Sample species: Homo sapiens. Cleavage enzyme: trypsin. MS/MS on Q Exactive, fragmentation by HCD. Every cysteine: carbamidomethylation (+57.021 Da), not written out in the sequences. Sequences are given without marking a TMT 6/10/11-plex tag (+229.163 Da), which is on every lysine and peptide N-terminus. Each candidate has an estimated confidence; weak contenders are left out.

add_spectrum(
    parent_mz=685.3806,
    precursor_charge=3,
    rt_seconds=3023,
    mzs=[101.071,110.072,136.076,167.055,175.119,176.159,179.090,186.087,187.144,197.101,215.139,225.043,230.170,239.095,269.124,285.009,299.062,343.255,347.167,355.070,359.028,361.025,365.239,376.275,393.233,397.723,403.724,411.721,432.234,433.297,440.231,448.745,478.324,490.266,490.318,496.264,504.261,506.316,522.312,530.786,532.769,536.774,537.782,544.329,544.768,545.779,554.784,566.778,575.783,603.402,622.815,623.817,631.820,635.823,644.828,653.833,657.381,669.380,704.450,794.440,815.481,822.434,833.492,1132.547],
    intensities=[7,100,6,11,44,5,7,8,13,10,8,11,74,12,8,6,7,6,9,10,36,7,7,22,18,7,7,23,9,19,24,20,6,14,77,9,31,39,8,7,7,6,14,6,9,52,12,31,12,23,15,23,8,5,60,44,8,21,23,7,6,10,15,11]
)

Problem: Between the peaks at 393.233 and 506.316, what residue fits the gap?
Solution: The spacing of 113.083 matches leucine or isoleucine (L/I), whose residue mass is 113.084.

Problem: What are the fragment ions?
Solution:
mz,ion
101.07,imm(Q)
110.07,imm(H)
136.08,imm(Y)
186.09,int GQ
187.14,int TL-CO
215.14,int TL
230.17,intact tag
365.24,a1+
376.28,y1+
393.23,b1+
411.72,b4++
433.30,y2+
440.23,b5++
478.32,a2+
490.32,y3+
504.26,b6++
506.32,b2+
545.78,b7-H2O++
554.78,b7++
603.40,y4+
669.38,b3+
704.45,y5+
794.44,a4+
815.48,y6-H2O+
822.43,b4+
833.49,y6+

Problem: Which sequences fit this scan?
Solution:
* YLYH[+15.9949]GQTLETLGGK | strong

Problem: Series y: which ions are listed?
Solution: y1, y2, y3, y4, y5 and y6.